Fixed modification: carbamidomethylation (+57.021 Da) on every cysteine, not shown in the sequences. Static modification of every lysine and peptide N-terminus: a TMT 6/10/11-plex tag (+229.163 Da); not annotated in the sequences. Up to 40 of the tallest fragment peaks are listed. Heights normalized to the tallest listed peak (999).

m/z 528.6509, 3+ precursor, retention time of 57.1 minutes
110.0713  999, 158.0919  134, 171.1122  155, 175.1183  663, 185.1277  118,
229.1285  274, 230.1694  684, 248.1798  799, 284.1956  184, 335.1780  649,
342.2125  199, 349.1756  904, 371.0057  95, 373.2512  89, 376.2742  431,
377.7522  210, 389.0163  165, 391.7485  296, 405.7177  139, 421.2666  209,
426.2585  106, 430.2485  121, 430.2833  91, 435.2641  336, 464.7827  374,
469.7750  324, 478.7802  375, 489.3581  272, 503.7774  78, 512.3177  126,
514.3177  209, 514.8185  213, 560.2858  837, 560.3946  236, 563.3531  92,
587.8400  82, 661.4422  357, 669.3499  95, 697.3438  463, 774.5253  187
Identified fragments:
| m/z | ion |
|---|---|
| 376.2742 | y1 +K |
| 489.3581 | y2 +L |
| 560.3946 | y3 +A |
| 661.4422 | y4 +T |
| 774.5253 | y5 +L |
| 560.2858 | b3 +QSD |
| 697.3438 | b4 +H |
| 349.1756 | b4²⁺ |
| 405.7177 | b5²⁺ +I |
| 503.7774 | b7-H2O²⁺ |
| 669.3499 | a4 |
| 110.0713 | imm. H |
| 230.1694 | cleaved tag |
First choice: QSDHILTALK
Posterior probability: 0.99
Other candidates: none found
PTMs: only the fixed ones
Chemical formula: C65[13C]8H124N16[15N]2O20
Monoisotopic mass: 1582.9448 Da
Precursor mass error: -8.8 ppm
Share of listed intensity explained: 46%
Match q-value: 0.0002
Source protein: Ras GTPase-activating-like protein IQGAP2 (Iqgap2, Q3UQ44)
Protein's organism: Mus musculus
Precursor neutral mass: 1582.931 Da

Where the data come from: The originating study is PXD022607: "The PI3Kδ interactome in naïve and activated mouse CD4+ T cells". This sample is of Mus musculus origin. The digest was prepared with trypsin. Mass spectrometer Q Exactive Plus, fragmentation HCD.